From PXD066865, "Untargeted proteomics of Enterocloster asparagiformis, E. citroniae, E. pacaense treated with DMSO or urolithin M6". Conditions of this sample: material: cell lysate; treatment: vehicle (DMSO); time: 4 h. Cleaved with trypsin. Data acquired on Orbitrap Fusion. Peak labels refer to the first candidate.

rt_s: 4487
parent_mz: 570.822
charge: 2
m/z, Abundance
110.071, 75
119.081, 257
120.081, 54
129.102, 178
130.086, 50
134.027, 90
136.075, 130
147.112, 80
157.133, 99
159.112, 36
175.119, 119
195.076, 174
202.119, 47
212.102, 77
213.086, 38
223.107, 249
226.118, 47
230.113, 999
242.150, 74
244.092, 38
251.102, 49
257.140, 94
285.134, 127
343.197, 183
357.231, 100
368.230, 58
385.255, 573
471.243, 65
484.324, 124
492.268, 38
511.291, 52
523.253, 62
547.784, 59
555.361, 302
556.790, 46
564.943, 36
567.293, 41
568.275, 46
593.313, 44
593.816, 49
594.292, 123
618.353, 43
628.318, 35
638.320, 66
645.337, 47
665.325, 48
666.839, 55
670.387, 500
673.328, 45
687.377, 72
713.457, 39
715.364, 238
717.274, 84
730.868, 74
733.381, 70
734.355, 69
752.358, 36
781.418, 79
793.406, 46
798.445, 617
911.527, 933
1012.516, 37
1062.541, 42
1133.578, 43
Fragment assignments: 175.119 (y1+ +R); 385.255 (y3+ +PI); 484.324 (y4+ +V); 555.361 (y5+ +A); 670.387 (y6+ +D); 798.445 (y7+ +Q); 911.527 (y8+ +L); 230.113 (b2+ +TQ); 343.197 (b3+ +L); 368.230 (y3-NH3+); 781.418 (y7-NH3+); 511.291 (y9-H2O++); 212.102 (b2-H2O+); 213.086 (b2-NH3+); 568.275 (b5-H2O+); 202.119 (a2+); 242.150 (int. QL); 244.092 (int. QD)
Assignment: TQLQDAVPIR
Posterior probability: 99%
Modified residues: none; Intensity explained: 57%; Precursor neutral mass: 1139.629 Da; Stretches of unproven order: T1-Q2, P8-I9